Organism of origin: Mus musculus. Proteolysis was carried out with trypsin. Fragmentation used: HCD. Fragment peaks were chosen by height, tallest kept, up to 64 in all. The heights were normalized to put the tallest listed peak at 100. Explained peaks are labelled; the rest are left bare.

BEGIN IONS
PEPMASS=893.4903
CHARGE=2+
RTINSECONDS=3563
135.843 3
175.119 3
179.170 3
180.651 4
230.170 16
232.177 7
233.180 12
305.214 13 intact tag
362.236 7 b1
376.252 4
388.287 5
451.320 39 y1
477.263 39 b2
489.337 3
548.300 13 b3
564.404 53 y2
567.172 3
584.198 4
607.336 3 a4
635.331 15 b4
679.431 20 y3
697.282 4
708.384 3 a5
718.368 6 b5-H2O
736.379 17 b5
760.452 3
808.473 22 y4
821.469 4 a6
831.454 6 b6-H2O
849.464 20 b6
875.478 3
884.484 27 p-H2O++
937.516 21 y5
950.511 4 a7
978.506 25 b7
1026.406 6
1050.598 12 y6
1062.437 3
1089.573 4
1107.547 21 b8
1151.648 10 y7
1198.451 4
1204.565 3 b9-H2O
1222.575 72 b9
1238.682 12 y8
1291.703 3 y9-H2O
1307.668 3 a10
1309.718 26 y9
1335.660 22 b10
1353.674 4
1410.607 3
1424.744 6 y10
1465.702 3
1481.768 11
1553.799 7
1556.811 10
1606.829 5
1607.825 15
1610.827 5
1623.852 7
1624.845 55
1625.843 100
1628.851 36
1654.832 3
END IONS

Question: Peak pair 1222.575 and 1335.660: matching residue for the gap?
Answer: That is a gap of 113.085, so it matches leucine or isoleucine (L/I) (residue mass 113.084).

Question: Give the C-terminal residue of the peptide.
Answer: Lysine, symbol K.

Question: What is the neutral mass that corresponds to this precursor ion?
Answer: The value is 1784.966 Da, the product of (m/z − 1.00728) and 2.

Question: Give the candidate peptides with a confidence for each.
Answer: [+304.2071]-GDASTLEEDLK[+304.2071] (prob. 99%)